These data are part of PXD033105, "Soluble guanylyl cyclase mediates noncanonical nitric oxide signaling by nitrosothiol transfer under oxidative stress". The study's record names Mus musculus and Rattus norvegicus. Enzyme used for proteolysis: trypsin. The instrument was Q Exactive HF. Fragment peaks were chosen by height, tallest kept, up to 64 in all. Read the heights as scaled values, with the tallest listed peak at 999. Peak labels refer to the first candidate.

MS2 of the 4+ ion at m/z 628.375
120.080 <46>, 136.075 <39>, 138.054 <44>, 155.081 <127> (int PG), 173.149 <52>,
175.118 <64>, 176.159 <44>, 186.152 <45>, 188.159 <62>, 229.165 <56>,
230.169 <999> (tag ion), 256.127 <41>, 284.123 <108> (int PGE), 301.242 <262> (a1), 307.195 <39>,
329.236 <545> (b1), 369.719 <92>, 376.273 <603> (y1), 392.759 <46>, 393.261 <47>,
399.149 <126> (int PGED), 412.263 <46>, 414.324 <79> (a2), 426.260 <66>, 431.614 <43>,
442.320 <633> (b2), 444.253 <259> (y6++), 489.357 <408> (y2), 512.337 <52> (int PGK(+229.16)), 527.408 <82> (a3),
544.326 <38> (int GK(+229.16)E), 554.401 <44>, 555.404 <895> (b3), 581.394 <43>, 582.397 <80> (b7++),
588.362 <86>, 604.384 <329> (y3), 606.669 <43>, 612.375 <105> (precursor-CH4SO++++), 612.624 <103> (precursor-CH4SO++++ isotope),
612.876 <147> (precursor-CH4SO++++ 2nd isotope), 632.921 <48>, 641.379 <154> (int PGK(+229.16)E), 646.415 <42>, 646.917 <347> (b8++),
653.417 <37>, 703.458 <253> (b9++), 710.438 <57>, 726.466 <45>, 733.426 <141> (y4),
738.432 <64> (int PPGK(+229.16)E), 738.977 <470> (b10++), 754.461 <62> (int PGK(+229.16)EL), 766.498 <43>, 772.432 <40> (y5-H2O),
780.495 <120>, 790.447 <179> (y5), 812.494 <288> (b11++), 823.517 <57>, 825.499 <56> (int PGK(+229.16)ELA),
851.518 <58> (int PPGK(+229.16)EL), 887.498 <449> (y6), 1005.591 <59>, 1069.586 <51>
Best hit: (+229.16)-VILPPGK(+229.16)ELAM(+15.99)PGEDLK(+229.16), near certain
Chemical formula: C106[13C]12H199N22[15N]3O31S; Explained intensity: 84%; Bond coverage: 13 of 16; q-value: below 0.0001; Neutral mass: 2509.471 Da; Stretches of unproven order: P4-K7